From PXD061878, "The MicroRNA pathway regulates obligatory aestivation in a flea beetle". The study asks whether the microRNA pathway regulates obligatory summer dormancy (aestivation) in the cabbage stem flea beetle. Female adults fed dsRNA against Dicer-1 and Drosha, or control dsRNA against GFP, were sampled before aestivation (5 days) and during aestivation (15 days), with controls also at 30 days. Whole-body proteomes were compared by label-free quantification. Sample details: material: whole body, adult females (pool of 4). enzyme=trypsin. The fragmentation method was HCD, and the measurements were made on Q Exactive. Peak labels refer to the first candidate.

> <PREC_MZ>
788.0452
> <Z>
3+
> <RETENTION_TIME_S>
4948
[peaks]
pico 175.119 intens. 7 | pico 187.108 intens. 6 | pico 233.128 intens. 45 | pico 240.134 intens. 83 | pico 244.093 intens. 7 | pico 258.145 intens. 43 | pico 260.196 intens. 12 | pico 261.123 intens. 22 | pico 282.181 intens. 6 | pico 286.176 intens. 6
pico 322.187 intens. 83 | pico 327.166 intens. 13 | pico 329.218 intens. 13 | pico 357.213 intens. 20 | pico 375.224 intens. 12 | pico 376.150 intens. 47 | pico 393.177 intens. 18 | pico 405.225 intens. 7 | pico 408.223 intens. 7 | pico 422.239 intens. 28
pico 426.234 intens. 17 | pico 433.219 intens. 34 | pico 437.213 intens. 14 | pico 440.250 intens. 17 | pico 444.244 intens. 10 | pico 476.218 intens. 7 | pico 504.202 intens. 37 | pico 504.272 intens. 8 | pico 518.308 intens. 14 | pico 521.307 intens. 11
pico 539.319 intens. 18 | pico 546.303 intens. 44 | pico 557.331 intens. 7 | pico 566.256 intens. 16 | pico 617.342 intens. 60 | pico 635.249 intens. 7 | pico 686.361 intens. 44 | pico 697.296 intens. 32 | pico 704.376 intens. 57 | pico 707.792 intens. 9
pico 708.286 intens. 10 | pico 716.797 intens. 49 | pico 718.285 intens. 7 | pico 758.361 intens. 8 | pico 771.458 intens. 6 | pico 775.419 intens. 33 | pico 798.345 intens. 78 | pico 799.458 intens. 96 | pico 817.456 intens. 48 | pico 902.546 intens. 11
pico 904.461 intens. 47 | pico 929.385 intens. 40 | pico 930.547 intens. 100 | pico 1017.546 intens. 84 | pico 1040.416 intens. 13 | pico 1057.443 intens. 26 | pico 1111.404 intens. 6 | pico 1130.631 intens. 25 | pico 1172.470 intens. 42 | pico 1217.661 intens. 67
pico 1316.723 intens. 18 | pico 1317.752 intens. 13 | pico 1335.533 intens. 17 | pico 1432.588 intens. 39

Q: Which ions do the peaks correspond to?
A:
y(1) +R: 175.119
y(2) +F: 322.187
y(3) +D: 437.213
y(4) +E: 566.256
y(5) +M: 697.296
y(6) +T: 798.345
y(7) +M: 929.385
y(8) +Q: 1057.443
y(9) +D: 1172.470
y(10) +Y: 1335.533
y(11) +P: 1432.588
y(11)^2: 716.797
b(4): 433.219
b(5) +I: 546.303
b(6) +A: 617.342
b(7) +S: 704.376
b(8) +L: 817.456
b(9) +I: 930.547
y(8)-17: 1040.416
y(11)-18^2: 707.792
y(11)-17^2: 708.286
b(7)-18: 686.361
a(4): 405.225
a(5): 518.308
a(9): 902.546
int. PY-28: 233.128
int. DQ: 244.093
int. PY: 261.123
int. PYD: 376.150
int. PYDQM: 635.249

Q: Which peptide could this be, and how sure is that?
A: [Gln->pyro-Glu]-QLAHIASLIPYDQMTMEDFR (confidence 0.99)
Likely co-fragmented peptide: ASVVSIIEASLEDIK (2+, m/z 787.44): b(3) 258.145, y(2) 260.196, b(4) 357.213, y(3) 375.224, b(5) 444.244, b(6) 557.331, y(7) 775.419, b(8) 799.458, y(8) 904.461, y(9) 1017.546, y(10) 1130.631, y(11) 1217.661, y(12) 1316.723